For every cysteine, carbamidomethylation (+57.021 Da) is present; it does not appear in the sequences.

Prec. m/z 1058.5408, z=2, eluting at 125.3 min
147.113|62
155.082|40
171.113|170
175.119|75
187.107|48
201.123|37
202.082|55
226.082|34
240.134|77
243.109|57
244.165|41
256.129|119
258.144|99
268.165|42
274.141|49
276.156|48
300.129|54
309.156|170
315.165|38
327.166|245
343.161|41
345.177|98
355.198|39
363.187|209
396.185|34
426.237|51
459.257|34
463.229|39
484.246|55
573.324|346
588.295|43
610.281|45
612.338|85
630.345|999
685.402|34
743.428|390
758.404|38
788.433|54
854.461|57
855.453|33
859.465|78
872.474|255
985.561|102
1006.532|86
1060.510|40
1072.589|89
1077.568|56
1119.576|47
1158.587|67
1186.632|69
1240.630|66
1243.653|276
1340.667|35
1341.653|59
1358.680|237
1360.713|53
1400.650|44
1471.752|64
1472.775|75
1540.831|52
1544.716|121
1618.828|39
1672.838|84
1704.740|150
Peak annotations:
147.113: y1
155.082: int. GP
171.113: b2
187.107: int. VS
201.123: int. SL
202.082: int. SN
240.134: b3-H2O
256.129: int. VSS-H2O
258.144: b3
268.165: int. IGP
274.141: int. VSS
276.156: y2
315.165: int. SNL
327.166: b4-H2O
343.161: int. NLN[Deamidated]
345.177: b4
355.198: int. GPLS
363.187: y3
426.237: b5-H2O
573.324: y5
612.338: y6-H2O
630.345: y6
743.428: y7
758.404: b8
854.461: y8-H2O
855.453: y8-NH3
872.474: y8
985.561: y9
1072.589: y10
1186.632: y11
1243.653: y12
1340.667: y13-H2O
1341.653: y13-NH3
1358.680: y13
1471.752: y14
1672.838: y16
Sequence: AVSSVSNLN[Deamidated]GNSLEIGPLSEK
Confidence in the match: 99%
Chemical formula: C89H150N24O35
Calculated mass: 2115.0695 Da
Precursor mass error: -1.2 ppm
Share of listed intensity explained: 73%
Bonds covered: 17 of 20
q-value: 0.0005
Source protein: Putative methionyl-tRNA synthetase (G4V705)
Protein positions: 69-89
Observed mass: 2115.067 Da
Order taken from the database: A1-V2, S6-N7, P17-L18

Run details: Organism of origin: Schistosoma mansoni. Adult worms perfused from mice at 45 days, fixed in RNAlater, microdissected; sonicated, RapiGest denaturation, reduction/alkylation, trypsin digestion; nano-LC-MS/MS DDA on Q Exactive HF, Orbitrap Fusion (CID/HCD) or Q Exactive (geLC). Sample conditions: material: male head; time: adult, 45 days after mouse infection; sex: male. Digestion of the proteins employed trypsin.